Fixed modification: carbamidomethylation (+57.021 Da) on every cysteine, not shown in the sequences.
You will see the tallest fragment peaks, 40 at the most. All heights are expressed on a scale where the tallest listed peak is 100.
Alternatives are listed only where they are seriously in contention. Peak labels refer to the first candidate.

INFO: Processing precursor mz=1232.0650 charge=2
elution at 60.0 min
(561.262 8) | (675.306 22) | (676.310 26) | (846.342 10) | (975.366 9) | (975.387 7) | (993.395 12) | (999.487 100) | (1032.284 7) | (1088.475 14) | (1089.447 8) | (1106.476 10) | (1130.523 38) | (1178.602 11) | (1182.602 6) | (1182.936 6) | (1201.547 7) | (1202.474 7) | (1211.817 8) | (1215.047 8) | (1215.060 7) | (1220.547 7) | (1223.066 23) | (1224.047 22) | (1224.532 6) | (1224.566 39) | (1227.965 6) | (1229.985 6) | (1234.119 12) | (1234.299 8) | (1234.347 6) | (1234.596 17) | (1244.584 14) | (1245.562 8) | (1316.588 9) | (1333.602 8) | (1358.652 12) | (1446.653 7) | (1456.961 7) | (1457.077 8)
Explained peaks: 999.487 y8+ | 1130.523 y9+ | 1223.066 precursor-H2O++ | 675.306 y5+ | 1088.475 b9-H2O+ | 993.395 b8+ | 1106.476 b9+ | 846.342 b7-H2O+ | 1316.588 b11-NH3+ | 1333.602 b11+ | 1089.447 b9-NH3+ | 561.262 y4+ | 975.387 b8-H2O+ | 1201.547 b10-H2O+
Putative peptide: EQQN[Ammonia-loss]AFYEILNMPNLNEEQR
Posterior probability: 0.20
Other contenders: EQ[Ammonia-loss]QNAFYEILNMPNLNEEQR 0.10; EQQ[Ammonia-loss]NAFYEILNMPNLNEEQR 0.10
The fragments leave the site open.
Neutral mass: 2462.115 Da

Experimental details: The biological material was derived from Candidatus Lokiarchaeum ossiferum. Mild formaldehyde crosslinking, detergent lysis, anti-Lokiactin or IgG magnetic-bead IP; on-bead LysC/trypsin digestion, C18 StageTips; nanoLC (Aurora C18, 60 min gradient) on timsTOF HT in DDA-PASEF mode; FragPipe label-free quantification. The digesting enzyme was trypsin. Instrument | timsTOF HT.